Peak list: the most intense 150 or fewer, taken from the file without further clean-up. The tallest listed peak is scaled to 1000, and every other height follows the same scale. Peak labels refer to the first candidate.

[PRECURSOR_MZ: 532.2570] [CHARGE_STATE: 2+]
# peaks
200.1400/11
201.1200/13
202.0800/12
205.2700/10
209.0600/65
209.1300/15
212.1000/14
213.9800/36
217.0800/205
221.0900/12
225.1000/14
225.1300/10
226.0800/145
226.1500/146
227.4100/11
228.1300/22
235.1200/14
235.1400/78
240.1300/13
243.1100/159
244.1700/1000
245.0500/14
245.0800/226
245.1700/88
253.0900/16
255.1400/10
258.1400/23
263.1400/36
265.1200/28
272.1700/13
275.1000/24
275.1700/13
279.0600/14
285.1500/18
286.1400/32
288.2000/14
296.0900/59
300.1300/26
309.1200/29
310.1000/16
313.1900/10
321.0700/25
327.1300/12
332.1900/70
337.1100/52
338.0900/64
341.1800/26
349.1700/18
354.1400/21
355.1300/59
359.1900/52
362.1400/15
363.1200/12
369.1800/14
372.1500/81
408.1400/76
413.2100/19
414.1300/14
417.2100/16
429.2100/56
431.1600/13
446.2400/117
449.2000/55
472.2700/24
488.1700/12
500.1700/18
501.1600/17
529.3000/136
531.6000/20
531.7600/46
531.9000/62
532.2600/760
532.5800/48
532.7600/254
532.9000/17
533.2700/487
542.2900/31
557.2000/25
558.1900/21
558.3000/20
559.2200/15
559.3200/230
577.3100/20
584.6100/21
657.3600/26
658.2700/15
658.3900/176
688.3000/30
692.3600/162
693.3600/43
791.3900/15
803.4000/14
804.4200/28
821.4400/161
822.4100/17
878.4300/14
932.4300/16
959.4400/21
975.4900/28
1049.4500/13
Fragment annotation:
y2	244.17
y3	359.19
y4	472.27
y5	529.30
y6	692.36
b2	243.11
b3	372.15
y3-H2O	341.18
y4-NH3(2+)	228.13
y7-H2O	803.40
y8-NH3	932.43
b2-H2O	225.10
b2-NH3	226.08
b3-H2O	354.14
b3-NH3	355.13
b6-NH3	688.30
internal GLD	286.14
internal YGLD	449.20
y6 M+1	693.36
Top candidate: NQEYGLDPK, probability 99%
Modified residues: none
Elemental formula: C46H70N12O17
Calculated mass: 1062.4982 Da
Bond coverage: 6 of 8
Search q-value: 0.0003
Source protein: Fumarate hydratase, mitochondrial (Fh, P14408)
Residues: 104-112
Stretches of unproven order: N1-Q2, P8-K9

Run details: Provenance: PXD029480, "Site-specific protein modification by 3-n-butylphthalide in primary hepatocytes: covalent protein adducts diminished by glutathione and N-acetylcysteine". The sample originates from Rattus norvegicus. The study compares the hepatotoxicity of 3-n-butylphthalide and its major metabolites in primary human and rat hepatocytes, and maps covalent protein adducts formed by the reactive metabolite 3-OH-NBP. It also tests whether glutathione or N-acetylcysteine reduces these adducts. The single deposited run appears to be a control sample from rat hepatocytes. Proteins were digested with trypsin. Spectra from Q Exactive HF-X.